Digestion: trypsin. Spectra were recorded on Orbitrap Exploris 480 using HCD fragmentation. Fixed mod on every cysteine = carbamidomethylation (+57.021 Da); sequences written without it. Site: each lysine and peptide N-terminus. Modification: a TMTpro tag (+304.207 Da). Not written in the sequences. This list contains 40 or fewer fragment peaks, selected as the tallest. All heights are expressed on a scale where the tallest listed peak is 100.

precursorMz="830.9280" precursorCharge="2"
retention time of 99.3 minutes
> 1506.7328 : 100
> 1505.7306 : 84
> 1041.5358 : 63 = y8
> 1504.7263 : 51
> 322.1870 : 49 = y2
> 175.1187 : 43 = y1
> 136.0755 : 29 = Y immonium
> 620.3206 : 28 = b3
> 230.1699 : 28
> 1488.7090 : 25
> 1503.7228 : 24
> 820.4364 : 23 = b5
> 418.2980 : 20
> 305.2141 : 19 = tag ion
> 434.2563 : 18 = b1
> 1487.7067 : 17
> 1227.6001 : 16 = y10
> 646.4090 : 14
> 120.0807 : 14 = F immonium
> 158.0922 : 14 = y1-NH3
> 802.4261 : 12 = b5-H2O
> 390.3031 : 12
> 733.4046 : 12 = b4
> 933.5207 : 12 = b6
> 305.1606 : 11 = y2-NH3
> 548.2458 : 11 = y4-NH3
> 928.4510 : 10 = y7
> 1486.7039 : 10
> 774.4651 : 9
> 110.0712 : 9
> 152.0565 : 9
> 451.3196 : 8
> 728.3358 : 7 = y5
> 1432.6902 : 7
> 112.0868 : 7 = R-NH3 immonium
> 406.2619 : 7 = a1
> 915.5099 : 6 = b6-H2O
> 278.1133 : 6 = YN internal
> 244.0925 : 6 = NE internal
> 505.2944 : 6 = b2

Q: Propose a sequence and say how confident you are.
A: EADLSLYNEFR
Estimated probability: 99%

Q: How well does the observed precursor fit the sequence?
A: That is an error of -0.9 ppm, since the calculated m/z is 830.9287.

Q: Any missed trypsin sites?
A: There are none.

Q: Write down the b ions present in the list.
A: b1, b2, b3, b4, b5 and b6.

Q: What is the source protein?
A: Rab-3A-interacting protein (RAB3IP, Q96QF0), residues 312 to 322.